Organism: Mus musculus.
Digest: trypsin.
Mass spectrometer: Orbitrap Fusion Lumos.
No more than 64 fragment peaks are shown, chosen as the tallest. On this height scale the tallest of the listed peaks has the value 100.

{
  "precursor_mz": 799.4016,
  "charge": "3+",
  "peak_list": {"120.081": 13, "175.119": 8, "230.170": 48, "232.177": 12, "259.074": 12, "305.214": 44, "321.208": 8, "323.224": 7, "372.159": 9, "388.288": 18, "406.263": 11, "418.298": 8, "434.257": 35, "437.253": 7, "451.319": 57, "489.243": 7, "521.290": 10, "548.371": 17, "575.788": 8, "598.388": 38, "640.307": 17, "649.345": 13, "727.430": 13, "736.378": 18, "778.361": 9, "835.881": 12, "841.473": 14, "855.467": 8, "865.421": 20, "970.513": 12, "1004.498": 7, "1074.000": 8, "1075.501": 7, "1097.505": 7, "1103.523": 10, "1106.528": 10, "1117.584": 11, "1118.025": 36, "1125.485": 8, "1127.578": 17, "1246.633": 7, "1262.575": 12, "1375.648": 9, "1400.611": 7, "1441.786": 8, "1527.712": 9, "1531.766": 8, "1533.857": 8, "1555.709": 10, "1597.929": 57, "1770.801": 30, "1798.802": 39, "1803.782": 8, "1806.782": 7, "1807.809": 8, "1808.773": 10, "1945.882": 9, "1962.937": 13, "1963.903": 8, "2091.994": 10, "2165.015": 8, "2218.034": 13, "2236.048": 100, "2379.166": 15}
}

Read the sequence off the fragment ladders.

A neutral mass of 2395.183 Da follows from the precursor at m/z 799.4016 with charge 3+.

y ions, from the C-terminus, starting at water plus a proton (19.018):
y1 451.319: +432.301 = K(+304.21)
y2 598.388: +147.069 = F
y3 727.430: +129.042 = E
y4 841.473: +114.043 = N
y5 970.513: +129.040 = E
y6 1117.584: +147.071 = F
y7 1246.633: +129.049 = E
y9 1531.766: +285.133 = a mass that would fit E + R, or V + W
y? 1962.937: +431.171 = residues left unassigned
What remains between the final y ion and the whole peptide (MH+)? 433.25 = E with the terminal +304.21

For the b series, read from the N-terminus and start from a proton (1.007):
b1 434.257: +433.250 = E with the terminal +304.21
b2 521.290: +87.033 = S
b3 649.345: +128.055 = Q
b4 736.378: +87.033 = S
b5 865.421: +129.043 = E
b? 1555.709: +690.288 = residues left unassigned
b? 1798.802: +243.093 = a mass that would fit D + Q, or E + N, or G + W
b? 1945.882: +147.080 = F
Last b ion to whole peptide (MH+, less water): 432.30 = K(+304.21)

Putting the steps together: (+304.21)-ESQSE{285.133}EFENEFK(+304.21). This is not a full sequence.

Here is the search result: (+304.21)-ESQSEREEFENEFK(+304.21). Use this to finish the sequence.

285.133 Da is RE, whose residues add up to 285.144.
Peptide mass: 2395.179 Da (calculated).

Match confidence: firm
Explained peaks: 120.081 -> imm F, 305.214 -> cleaved tag, 406.263 -> a1+, 434.257 -> b1+, 451.319 -> y1+, 521.290 -> b2+, 575.788 -> b7++, 598.388 -> y2+, 640.307 -> b8++, 649.345 -> b3+, 727.430 -> y3+, 736.378 -> b4+, 778.361 -> b10++, 841.473 -> y4+, 865.421 -> b5+, 970.513 -> y5+, 1004.498 -> b6-NH3+, 1117.584 -> y6+, 1246.633 -> y7+, 1262.575 -> b8-NH3+, 1531.766 -> y9+, 1555.709 -> b10+, 1770.801 -> a12+, 1798.802 -> b12+, 1945.882 -> b13+, 1962.937 -> y13+